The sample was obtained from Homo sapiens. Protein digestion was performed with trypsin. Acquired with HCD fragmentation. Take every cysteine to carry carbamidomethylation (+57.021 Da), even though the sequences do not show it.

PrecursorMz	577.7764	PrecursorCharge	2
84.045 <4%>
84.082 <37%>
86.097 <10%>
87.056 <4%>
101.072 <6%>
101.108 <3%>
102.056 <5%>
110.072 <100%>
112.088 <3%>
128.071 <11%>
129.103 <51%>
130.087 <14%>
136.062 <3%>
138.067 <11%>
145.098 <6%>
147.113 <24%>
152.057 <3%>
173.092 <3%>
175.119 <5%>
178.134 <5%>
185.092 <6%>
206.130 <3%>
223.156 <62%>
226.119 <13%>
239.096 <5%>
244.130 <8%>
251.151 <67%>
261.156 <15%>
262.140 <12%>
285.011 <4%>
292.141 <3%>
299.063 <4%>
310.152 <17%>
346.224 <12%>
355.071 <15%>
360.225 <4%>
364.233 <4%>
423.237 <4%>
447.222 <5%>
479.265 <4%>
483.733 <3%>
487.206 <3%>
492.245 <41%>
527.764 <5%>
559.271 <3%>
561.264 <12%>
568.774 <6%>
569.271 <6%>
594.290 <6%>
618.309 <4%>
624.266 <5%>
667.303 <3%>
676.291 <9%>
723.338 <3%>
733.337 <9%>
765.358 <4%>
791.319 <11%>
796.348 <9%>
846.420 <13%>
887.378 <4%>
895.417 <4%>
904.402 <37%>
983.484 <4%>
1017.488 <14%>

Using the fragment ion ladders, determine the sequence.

The precursor, m/z 577.7764 with charge state 2+, has neutral mass 1153.538 Da.

y-ion ladder, read starting at the C-terminus, from H2O plus a proton (19.018):
y1 147.113: +128.095 = K
y2 262.140: +115.027 = D
y4 447.222: +185.082 = possibly A + N, or G + Q (order not shown)
y5 561.264: +114.042 = N
y6 676.291: +115.027 = D
y7 791.319: +115.028 = D
y8 904.402: +113.083 = L/I
y9 1017.488: +113.086 = L/I
Intact peptide (MH+) less the final y ion: 137.06 = H

b-ion ladder, read starting at the N-terminus, from a single proton (1.007):
b2 251.151: +250.144 = possibly H + L/I (order not shown)
b3 364.233: +113.082 = L/I
b4 479.265: +115.032 = D
b5 594.290: +115.025 = D
b7 765.358: +171.068 = possibly G + N (order not shown)
Subtract the last b ion from the whole peptide (MH+, less water): 371.18 = residues not identified by this step

From b 765.358, y 447.222 and the neutral mass: 57.03 = G
From b 765.358, y 262.140 and the neutral mass: 128.05 = Q

The spectrum matches HLLDDNGQDK, whose calculated mass is 1153.536 Da. Telling L from I takes more than these masses.

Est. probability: 0.99
Ion assignments: 84.045 -> immonium Q-NH3; 84.082 -> immonium K-NH3; 86.097 -> immonium L/I; 87.056 -> immonium N; 101.072 -> immonium Q; 101.108 -> immonium K; 110.072 -> immonium H; 129.103 -> y1-H2O; 130.087 -> y1-NH3; 147.113 -> y1; 223.156 -> a2; 244.130 -> y2-H2O; 251.151 -> b2; 262.140 -> y2; 346.224 -> b3-H2O; 364.233 -> b3; 447.222 -> y4; 479.265 -> b4; 561.264 -> y5; 568.774 -> parent-H2O++; 569.271 -> parent-H2O++ iso1; 594.290 -> b5; 676.291 -> y6; 765.358 -> b7; 791.319 -> y7; 887.378 -> y8-NH3; 904.402 -> y8; 1017.488 -> y9